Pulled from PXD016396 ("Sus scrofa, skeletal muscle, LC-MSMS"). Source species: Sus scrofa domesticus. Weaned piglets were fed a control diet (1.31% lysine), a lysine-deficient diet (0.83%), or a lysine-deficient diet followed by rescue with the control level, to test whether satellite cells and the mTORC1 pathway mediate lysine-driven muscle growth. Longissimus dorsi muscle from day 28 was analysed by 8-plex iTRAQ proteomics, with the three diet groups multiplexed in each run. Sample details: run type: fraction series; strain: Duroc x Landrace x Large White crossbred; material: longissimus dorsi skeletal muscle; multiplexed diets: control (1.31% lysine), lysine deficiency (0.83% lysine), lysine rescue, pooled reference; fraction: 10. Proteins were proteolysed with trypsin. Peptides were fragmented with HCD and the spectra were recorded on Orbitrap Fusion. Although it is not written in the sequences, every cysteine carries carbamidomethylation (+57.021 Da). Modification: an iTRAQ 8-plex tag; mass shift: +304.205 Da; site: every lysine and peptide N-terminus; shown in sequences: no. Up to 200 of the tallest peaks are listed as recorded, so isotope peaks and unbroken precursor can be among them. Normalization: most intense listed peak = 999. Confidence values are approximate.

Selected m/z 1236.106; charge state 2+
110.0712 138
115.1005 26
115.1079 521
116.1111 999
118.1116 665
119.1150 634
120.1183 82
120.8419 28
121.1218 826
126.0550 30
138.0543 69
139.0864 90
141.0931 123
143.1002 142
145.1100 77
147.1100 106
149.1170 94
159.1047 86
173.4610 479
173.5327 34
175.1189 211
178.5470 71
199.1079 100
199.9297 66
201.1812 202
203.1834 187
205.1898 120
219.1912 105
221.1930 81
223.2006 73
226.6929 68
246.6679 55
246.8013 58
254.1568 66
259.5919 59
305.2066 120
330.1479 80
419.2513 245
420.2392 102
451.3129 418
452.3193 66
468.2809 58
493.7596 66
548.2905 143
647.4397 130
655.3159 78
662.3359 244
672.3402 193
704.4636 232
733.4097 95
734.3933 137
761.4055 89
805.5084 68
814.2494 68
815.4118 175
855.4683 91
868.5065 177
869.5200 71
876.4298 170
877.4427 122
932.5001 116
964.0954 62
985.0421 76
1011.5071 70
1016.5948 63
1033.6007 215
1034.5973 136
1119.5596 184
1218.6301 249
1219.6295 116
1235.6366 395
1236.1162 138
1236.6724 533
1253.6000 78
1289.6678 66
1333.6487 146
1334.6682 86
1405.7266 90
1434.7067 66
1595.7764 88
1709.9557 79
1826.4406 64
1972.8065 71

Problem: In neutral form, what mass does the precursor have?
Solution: A neutral mass of 2470.197 Da follows from (m/z − 1.00728) × 2.

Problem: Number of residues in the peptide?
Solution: Its length is 20 residues.

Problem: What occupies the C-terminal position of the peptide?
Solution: Arginine (R)

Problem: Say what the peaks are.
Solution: reporter ion (115.1079); reporter ion (116.1111); reporter ion (118.1116); reporter ion (119.1150); reporter ion (120.1183); reporter ion (121.1218); y1 (175.1189); b1 (419.2513); b2 (548.2905); y6-NH3 (655.3159); b3 (662.3359); y6 (672.3402); a4 (733.4097); b4 (761.4055); b5 (876.4298); y11 (1119.5596); y12 (1218.6301); y12 M+1 (1219.6295); b8 (1253.6000); y13 (1333.6487); b9-H2O (1334.6682); y15 (1595.7764)

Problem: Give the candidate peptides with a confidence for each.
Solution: NENVDYVDVGGAYVGPTQNR, 0.99

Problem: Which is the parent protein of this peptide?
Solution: Amine oxidase [flavin-containing] A (MAOA, Q6Q2J0), residues 57 to 76; it is shared, with other genes numbering 24.

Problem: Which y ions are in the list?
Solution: y1, y6, y11, y12, y13 and y15.

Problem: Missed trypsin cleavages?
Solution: No, none.